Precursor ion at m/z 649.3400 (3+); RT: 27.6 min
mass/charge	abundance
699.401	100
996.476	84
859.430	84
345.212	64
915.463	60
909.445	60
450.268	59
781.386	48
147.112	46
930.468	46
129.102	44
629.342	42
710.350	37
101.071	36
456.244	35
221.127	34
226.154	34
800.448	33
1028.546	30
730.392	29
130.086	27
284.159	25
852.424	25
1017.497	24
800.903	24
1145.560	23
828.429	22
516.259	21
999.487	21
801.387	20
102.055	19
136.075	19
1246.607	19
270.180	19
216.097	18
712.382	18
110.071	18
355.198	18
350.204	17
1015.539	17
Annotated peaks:
| m/z | ion |
|---|---|
| 147.112 | y1 |
| 345.212 | y3 |
| 699.401 | y6 |
| 350.204 | y6²⁺ |
| 800.448 | y7 |
| 1015.539 | y9 |
| 516.259 | b4 |
| 629.342 | b5 |
| 730.392 | b6 |
| 859.430 | b7 |
| 930.468 | b8 |
| 1017.497 | b9 |
| 1145.560 | b10 |
| 1246.607 | b11 |
| 800.903 | b14²⁺ |
| 129.102 | y1-H2O |
| 130.086 | y1-NH3 |
| 456.244 | y4-H2O |
| 712.382 | b6-H2O |
| 999.487 | b9-H2O |
| 216.097 | internal SQ |
| 226.154 | internal PK |
| 355.198 | internal PKE |
| 101.071 | imm Q |
| 102.055 | imm E |
Peptide call: IRDMITEASQTPKEPTK via the M+1 peak
Conf.: 0.90
Modified residues: none
Formula: C82H141N23O29S
Calculated monoisotopic mass: 1943.9986 Da
Matched intensity: 61%
Backbone bonds with an ion: 10 of 16
Protein's organism: Homo sapiens
Neutral mass: 1944.998 Da (M+1 peak)
Order taken from the database: I1-M4, P12-E14, P15-T16

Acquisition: The sample under study is from Homo sapiens. Sample conditions: strain: HEK293; material: cells; extract: total proteome; method: SILAC labelling; fraction: 03. For digestion, trypsin was used. Precursors were fragmented using HCD.